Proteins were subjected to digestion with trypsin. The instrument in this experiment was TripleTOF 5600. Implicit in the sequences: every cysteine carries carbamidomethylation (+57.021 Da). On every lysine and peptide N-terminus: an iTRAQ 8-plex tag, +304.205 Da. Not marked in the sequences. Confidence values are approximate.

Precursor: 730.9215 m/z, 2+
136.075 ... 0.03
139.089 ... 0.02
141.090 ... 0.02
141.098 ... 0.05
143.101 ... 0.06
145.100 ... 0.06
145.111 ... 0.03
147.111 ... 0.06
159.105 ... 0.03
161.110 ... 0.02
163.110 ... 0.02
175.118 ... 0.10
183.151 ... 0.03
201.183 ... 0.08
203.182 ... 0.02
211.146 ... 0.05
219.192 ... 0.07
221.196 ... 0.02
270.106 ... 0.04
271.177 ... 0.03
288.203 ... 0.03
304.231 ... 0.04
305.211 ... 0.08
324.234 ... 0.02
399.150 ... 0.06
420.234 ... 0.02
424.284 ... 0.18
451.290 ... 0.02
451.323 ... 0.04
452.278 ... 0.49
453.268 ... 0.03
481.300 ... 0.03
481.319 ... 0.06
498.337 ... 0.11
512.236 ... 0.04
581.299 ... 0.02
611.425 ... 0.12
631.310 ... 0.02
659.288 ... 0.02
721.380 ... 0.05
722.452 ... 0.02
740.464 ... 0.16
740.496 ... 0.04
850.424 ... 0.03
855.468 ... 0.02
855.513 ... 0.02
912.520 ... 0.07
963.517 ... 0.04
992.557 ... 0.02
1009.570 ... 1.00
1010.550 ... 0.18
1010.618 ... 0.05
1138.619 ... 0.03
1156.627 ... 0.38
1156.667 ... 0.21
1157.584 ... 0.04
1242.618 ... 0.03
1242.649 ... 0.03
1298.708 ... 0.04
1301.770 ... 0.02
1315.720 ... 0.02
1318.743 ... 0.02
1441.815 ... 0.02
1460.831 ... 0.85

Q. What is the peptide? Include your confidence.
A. FPGDEIPIIR
Certainty: 99%

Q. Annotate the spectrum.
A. 175.118 = y1, 183.151 = internal IP-CO, 211.146 = internal IP, 270.106 = internal PGD, 271.177 = y2-NH3, 288.203 = y2, 305.211 = cleaved tag, 399.150 = internal PGDE, 424.284 = a1, 452.278 = b1, 453.268 = internal EIPI, 481.319 = y4-NH3, 498.337 = y4, 512.236 = internal PGDEI, 611.425 = y5, 721.380 = b4, 722.452 = y6-H2O, 740.464 = y6, 850.424 = b5, 912.520 = y8, 963.517 = b6, 992.557 = y9-NH3, 1009.570 = y9, 1460.831 = p

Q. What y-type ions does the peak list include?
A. y1, y2, y4, y5, y6, y8 and y9.

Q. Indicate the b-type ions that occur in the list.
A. b1, b4, b5 and b6.